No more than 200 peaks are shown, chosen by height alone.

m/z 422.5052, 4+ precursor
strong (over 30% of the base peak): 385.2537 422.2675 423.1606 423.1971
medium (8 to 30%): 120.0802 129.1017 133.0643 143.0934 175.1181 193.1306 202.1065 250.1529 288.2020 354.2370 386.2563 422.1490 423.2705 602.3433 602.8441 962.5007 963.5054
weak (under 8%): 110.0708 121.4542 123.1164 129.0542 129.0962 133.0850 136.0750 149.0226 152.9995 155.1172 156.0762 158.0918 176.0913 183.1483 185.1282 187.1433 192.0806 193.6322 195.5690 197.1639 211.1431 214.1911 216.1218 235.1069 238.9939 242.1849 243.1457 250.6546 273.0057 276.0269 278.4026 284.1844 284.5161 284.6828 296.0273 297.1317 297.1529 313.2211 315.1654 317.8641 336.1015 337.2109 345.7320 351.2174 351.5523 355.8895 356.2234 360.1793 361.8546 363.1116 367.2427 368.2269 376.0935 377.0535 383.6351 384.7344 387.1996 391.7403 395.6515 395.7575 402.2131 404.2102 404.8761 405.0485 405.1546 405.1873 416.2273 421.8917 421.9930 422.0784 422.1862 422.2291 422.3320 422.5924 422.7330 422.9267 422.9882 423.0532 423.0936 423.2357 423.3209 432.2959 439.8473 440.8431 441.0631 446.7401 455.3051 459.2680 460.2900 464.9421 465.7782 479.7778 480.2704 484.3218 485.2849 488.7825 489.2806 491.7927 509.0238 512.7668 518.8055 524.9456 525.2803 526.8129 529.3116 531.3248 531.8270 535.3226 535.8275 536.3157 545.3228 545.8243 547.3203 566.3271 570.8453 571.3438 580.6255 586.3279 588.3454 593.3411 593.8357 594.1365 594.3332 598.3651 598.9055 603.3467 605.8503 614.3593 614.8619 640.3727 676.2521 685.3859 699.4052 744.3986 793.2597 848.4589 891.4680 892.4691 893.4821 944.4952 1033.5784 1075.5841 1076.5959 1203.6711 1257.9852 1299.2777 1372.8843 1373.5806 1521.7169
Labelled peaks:
175.12: y1 +R
288.20: y2 +L
385.25: y3 +P
193.13: y3++
484.32: y4 +V
598.37: y5 +N
356.22: y6++ +I
535.32: y9++ +TRT
570.85: y10++ +A
614.36: y11++ +S
242.18: b2 +KI
313.22: b3 +A
460.29: b4 +F
547.32: b5 +S
488.78: b9++
545.32: b10++ +I
1203.67: b11 +N
602.34: b11++
158.09: y1-NH3
367.24: y3-H2O
368.23: y3-NH3
526.81: y9-NH3++
605.85: y11-NH3++
529.31: b5-H2O
479.78: b9-H2O++
480.27: b9-NH3++
536.32: b10-H2O++
593.34: b11-H2O++
593.84: b11-NH3++
214.19: a2
432.30: a4
183.15: internal PL-CO
185.13: internal IA
211.14: internal PL
235.11: internal FS
416.23: internal SATR
485.28: internal RTIN
120.08: immonium F
193.63: y3++ isotope
386.26: y3 isotope
489.28: b9++ isotope
535.83: y9++ isotope
545.82: b10++ isotope
571.34: y10++ isotope
594.33: b11-NH3++ isotope
602.84: b11++ isotope
603.35: b11++ 2nd isotope
614.86: y11++ isotope
First choice: KIAFSATRTINVPLR, probability 0.99
Monoisotopic mass: 1685.9941 Da
Share of listed intensity explained: 32%
Bond coverage: 11 of 14
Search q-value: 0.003
Source protein: Complement C1q subcomponent subunit B (C1QB, P02746)
Location: 121-135
Neutral mass: 1685.992 Da

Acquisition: The sample material stems from Homo sapiens. Experimental condition: material: tumor tissue; clinical group: clear cell renal cell carcinoma; extract: HLA class II peptides (Tü39 and L243 immunoprecipitation). Keep in mind that nobody digested this sample with a protease before measuring it. Instrument and fragmentation method: LTQ Orbitrap, HCD.